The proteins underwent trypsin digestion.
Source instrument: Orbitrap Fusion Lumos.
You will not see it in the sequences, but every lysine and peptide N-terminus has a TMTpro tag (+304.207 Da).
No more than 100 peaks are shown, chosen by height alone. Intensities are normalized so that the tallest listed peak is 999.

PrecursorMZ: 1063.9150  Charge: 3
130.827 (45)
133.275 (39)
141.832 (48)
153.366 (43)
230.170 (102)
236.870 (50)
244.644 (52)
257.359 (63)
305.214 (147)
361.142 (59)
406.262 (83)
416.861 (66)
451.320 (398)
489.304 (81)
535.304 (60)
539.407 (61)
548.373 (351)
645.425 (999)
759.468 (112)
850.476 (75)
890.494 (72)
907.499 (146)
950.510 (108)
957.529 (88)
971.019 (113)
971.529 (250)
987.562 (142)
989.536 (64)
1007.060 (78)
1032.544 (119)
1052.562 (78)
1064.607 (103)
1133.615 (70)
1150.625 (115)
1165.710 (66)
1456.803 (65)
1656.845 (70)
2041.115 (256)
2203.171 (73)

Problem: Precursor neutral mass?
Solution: Applying (m/z − 1.00728) × 3 yields 3188.723 Da.

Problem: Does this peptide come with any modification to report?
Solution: Nope.

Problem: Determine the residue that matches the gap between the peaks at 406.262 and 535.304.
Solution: The observed gap, 129.042, agrees with the residue mass of glutamate (E), 129.043.

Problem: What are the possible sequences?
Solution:
1. TEGGTTVTVKDDQVYPMNPPK, firm, 99%

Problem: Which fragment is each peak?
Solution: 645.425 = y3, 451.320 = y1, 548.373 = y2, 971.529 = b13^2 isotope, 305.214 = whole tag, 987.562 = y6, 1150.625 = b9, 971.019 = b13^2, 759.468 = y4, 950.510 = b7, 406.262 = b1, 2203.171 = b15, 535.304 = b2

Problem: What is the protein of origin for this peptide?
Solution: Myosin-1 (Myh1, Q5SX40), residues 64 to 84.